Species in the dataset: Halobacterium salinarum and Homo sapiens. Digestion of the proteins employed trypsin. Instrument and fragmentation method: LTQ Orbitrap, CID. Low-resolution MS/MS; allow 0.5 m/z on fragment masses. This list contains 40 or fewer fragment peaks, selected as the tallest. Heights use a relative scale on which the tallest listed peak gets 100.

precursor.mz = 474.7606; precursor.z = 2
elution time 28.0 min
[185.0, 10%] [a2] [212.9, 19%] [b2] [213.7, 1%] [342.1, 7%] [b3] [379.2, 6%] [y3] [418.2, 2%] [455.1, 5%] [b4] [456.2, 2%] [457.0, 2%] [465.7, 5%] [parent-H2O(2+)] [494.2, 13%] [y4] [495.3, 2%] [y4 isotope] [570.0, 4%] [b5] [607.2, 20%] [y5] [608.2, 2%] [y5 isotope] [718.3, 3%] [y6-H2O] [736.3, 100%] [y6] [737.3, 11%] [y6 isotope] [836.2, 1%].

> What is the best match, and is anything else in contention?
LVEIDGFR
Est. probability: 99%
Could also be: n/a

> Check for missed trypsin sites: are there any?
It has none.

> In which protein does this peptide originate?
D-3-phosphoglycerate dehydrogenase (serA1, Q9HMR0, Halobacterium salinarum), residues 436 to 443.

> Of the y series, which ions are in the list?
y3, y4, y5 and y6.

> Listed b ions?
b2, b3, b4 and b5.